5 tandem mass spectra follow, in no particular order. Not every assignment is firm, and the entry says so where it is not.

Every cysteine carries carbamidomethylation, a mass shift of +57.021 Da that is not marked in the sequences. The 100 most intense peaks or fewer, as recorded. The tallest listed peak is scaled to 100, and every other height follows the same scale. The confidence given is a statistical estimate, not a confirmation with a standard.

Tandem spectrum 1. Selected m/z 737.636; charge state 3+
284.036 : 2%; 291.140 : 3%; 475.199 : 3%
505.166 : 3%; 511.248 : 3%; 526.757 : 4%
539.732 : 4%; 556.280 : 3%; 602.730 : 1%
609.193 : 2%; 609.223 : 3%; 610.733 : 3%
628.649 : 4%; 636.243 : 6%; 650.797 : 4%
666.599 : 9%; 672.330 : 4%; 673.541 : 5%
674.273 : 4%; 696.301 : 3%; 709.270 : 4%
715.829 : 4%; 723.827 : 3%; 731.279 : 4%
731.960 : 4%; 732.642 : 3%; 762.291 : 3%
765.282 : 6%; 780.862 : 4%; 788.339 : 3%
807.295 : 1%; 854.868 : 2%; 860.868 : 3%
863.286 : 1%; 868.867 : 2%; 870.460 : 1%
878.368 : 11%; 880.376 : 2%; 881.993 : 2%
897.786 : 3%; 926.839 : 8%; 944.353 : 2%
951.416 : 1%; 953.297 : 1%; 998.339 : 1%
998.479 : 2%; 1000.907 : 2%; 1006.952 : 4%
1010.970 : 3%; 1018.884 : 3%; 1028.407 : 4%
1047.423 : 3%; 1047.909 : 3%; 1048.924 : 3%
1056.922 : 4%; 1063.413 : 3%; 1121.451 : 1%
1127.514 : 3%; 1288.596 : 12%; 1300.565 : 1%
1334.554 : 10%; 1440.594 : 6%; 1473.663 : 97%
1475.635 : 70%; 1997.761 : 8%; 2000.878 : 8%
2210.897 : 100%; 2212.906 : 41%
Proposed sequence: unidentified

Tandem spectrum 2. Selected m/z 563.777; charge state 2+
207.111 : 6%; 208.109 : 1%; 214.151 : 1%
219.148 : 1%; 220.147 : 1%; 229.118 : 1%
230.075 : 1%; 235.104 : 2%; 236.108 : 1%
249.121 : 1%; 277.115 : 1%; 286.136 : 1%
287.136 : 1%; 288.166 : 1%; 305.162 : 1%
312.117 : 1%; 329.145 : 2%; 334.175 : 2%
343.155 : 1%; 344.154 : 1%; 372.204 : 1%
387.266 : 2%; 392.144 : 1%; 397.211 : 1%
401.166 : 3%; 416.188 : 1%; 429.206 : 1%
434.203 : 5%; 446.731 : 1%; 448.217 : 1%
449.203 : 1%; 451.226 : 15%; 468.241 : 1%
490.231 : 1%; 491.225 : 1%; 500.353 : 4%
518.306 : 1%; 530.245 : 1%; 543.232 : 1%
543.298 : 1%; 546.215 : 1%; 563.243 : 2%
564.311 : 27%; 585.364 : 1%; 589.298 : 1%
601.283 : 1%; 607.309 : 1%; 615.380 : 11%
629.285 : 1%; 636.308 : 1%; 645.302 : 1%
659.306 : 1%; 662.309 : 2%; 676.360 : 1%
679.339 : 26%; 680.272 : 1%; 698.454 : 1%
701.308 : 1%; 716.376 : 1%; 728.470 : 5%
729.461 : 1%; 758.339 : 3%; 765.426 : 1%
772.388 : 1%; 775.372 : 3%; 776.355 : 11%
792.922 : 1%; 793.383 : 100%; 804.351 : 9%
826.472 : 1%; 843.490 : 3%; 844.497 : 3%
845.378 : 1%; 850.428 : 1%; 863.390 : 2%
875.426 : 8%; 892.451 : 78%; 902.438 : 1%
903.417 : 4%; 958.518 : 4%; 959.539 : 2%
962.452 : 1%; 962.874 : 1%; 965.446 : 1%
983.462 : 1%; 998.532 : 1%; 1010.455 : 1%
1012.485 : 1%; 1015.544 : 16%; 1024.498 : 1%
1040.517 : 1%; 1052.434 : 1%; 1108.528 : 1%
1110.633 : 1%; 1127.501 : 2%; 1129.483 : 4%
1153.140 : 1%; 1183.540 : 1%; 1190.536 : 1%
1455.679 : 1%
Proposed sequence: not identified

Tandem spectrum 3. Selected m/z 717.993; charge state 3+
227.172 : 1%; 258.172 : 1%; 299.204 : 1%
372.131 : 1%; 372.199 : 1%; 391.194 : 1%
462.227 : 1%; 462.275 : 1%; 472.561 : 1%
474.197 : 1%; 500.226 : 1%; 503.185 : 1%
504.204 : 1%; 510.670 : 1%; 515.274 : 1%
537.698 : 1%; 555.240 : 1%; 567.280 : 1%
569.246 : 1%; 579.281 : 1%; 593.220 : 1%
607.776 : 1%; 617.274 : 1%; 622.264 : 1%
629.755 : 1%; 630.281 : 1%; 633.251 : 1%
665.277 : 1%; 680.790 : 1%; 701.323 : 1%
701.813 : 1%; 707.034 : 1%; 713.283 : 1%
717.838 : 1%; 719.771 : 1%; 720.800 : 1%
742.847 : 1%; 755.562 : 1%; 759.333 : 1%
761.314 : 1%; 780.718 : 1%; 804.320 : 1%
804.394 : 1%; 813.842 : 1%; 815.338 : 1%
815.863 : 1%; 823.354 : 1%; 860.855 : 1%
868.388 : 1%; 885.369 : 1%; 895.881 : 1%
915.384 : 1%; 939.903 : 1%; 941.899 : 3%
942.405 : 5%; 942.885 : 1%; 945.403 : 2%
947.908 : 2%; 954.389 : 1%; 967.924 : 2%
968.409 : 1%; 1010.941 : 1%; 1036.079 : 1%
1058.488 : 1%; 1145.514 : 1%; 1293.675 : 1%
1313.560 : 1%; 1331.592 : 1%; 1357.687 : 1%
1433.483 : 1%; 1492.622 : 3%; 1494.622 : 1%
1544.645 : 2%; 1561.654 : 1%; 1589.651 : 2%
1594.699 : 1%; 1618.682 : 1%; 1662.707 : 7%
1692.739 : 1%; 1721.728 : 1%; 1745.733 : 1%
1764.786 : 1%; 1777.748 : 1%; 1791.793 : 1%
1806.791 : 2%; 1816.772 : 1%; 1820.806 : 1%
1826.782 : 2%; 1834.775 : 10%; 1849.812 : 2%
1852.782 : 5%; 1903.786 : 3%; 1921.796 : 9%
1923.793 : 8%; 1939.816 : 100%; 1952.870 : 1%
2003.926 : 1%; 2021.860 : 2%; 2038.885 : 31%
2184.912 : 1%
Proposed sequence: LSHREESRGGGACGGYCSVL 0.55
Interpreted peaks:
2038.89,y19
1834.78,b17
1921.80,b18
1903.79,b18-H2O
2021.86,y19-NH3
967.92,y18-NH3++
1816.77,b17-H2O
1494.62,b15-NH3
1313.56,y13
1010.94,b19++
968.41,y9-H2O
915.38,y8

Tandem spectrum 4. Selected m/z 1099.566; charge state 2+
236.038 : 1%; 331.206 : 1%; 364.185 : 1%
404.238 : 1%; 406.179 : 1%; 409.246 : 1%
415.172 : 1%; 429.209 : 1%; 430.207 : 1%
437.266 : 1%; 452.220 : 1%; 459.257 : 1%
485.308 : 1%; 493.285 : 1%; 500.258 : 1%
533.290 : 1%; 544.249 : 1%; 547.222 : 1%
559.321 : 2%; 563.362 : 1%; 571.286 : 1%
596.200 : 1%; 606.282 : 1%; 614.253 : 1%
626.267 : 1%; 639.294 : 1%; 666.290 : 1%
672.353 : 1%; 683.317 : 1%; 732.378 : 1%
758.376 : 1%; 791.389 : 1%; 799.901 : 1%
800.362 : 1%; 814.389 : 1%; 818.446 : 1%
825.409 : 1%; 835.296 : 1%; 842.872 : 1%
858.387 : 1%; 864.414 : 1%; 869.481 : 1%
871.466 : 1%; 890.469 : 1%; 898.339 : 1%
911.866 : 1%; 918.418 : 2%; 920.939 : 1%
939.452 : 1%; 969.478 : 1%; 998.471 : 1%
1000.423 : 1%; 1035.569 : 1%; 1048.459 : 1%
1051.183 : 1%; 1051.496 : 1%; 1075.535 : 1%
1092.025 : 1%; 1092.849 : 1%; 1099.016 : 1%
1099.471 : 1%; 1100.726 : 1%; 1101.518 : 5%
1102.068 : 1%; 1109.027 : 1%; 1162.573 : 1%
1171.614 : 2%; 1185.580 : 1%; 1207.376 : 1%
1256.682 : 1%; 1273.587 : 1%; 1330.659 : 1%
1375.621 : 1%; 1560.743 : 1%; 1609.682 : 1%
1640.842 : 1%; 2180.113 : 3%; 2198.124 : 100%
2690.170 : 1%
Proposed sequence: unassigned

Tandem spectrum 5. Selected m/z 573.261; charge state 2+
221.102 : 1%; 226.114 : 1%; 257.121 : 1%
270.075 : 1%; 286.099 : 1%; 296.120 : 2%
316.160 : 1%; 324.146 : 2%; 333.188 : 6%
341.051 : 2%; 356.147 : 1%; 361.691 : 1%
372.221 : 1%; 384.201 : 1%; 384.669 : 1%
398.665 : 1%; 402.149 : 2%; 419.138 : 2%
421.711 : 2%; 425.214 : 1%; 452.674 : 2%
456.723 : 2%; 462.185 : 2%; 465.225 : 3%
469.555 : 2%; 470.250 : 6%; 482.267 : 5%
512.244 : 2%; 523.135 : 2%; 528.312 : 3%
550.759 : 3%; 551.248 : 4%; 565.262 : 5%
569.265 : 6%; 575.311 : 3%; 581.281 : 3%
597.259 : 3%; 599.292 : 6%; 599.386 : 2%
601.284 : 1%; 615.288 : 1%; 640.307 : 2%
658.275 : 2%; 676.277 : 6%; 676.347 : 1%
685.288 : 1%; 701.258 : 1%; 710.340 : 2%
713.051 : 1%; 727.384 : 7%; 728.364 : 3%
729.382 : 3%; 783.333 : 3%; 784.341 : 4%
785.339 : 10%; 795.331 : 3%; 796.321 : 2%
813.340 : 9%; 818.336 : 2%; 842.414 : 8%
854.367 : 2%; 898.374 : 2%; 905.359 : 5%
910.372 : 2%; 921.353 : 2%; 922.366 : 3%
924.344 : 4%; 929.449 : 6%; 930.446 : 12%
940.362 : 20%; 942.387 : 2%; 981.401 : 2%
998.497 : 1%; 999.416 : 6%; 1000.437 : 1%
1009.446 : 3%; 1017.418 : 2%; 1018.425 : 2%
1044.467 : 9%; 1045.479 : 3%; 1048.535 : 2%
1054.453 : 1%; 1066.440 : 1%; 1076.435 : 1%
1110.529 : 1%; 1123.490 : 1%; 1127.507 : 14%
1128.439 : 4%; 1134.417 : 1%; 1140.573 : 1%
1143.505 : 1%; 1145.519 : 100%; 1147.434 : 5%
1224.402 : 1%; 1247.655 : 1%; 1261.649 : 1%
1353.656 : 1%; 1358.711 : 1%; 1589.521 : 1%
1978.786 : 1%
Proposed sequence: unassigned

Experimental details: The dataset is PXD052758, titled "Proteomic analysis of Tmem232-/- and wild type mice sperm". The biological source of the sample is Mus musculus. Digest: trypsin. MS/MS acquired on timsTOF Pro. The peak lists were processed by MaxQuant, which moves fragments of known charge to their 1+ m/z.